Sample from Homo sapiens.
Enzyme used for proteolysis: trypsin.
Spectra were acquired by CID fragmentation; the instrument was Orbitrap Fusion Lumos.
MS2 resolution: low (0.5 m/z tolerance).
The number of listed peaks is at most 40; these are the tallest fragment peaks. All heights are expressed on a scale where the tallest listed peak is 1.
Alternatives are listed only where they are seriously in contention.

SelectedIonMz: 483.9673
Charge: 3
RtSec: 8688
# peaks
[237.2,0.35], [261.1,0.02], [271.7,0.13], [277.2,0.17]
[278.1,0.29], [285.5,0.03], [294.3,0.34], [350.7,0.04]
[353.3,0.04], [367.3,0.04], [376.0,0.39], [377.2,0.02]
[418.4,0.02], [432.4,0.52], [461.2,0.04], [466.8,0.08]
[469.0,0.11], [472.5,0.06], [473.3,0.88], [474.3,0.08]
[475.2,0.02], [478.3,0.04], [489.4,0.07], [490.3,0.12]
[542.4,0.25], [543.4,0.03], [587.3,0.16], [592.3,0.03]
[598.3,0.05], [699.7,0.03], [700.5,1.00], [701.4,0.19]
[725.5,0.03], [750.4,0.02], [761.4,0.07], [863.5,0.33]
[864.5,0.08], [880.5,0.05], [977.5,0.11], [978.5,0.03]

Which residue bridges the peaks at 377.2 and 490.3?
Here the gap is 113.1, a match for leucine or isoleucine (L/I) with its residue mass of 113.1.

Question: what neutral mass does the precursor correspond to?
Evaluating 3 × (m/z − 1.00728) gives 1448.880 Da.

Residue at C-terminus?
K, lysine.

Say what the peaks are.
473.3  y2
237.2  y2 2+
750.4  y4
376.0  y4 2+
377.2  b1
490.3  b2
700.5  b4
350.7  b4 2+
977.5  b6
489.4  b6 2+
294.3  y3 2+ or b3 2+
432.4  y5 2+ or b5 2+
587.3  y3 or b3
863.5  y5 or b5
474.3  y2 M+1
701.4  b4 M+1
978.5  b6 M+1

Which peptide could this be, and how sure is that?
{"[+229.1629]-FLPIYNPK[+229.1629]": "99%"}

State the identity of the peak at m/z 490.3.
The signal at m/z 490.3 is annotated b2: the first 2 residues (FL), charge 1+.